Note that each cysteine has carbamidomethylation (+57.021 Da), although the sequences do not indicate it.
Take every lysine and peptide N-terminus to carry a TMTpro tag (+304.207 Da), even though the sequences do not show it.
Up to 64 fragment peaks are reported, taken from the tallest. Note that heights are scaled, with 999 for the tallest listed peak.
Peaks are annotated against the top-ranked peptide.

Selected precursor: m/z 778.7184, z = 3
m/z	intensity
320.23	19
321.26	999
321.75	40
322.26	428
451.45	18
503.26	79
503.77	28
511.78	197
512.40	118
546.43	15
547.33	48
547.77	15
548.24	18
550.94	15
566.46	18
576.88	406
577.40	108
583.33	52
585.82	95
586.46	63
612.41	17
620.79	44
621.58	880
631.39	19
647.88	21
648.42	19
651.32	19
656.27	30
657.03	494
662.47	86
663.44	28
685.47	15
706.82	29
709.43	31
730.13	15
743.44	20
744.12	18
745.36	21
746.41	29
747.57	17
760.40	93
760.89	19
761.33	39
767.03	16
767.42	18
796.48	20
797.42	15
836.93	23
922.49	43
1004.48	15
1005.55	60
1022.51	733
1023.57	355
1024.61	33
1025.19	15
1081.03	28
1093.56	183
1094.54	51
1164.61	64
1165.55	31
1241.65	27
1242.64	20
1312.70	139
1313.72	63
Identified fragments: y5 (709.43); y8 (1022.51); y8++ (511.78); y9 (1093.56); y9++ (547.33); y10 (1164.61); y11++ (656.27); y12++ (706.82); y14++ (836.93); b3 (662.47); b5 (922.49); b7++ (585.82); b8 (1241.65); b8++ (621.58); b9 (1312.70); b9++ (657.03); b3 iso1 (663.44); y9 iso1 (1094.54); y10 iso1 (1165.55); b8 iso1 (1242.64); b9 iso1 (1313.72)
Likeliest peptide: DELPYTFAAPESYEELR (99%)
Calculated mass: 2333.1388 Da
Precursor error: -2.3 ppm
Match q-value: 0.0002
Protein: Nucleolar protein 14 (NOP14, P78316)
Residues: 420-436
Precursor neutral mass: 2333.133 Da

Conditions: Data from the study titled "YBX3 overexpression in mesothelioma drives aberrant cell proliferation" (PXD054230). The sample is from Homo sapiens. The study examines changes in RNA-binding proteins in malignant pleural mesothelioma using orthogonal organic phase separation (OOPS). Interfaces (RNA-bound proteins) and inputs (total proteome) of three patient-derived mesothelioma cell lines and healthy primary control cells grown under standard conditions were TMT-multiplexed and analysed, with each deposited result covering all cell lines. Digestion: trypsin. How were the spectra acquired? On Orbitrap Fusion Lumos, using CID. MS2 resolution: low (0.5 m/z tolerance).